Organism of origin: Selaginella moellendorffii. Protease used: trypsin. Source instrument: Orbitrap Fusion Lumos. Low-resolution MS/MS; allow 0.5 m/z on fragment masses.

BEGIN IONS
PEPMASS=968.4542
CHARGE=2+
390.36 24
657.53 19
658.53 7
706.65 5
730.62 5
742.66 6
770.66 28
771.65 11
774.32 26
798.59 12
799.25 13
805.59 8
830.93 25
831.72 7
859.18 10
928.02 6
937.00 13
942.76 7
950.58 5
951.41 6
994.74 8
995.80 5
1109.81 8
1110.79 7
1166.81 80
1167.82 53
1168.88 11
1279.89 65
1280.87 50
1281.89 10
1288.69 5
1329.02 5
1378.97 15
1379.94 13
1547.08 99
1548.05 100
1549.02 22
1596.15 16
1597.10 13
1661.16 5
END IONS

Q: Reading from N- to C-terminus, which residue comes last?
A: Lysine, i.e. K.

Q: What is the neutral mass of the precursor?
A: That works out to 1934.894 Da: (m/z − 1.00728) × 2.

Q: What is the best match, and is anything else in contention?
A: M[+15.9949]ELPAVIGDYTDFFSSK (99%)

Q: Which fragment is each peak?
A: y14 M+1 at 1548.05, y14 at 1547.08, y10 at 1166.81, y11 at 1279.89, y10 M+1 at 1167.82, y11 M+1 at 1280.87, b7 at 770.66, y14++ at 774.32, b3 at 390.36, b6 at 657.53, y12 at 1378.97, y12 M+1 at 1379.94, b7 M+1 at 771.65, y8 at 994.74, y9 at 1109.81, b6 M+1 at 658.53, y9 M+1 at 1110.79, b9 at 942.76, a7 at 742.66, y8 M+1 at 995.80, y6 at 730.62

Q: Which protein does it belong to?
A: Fumarylacetoacetase (SELMODRAFT_172914, D8RN86), residues 124 to 140; number of other genes with the same peptide: 1.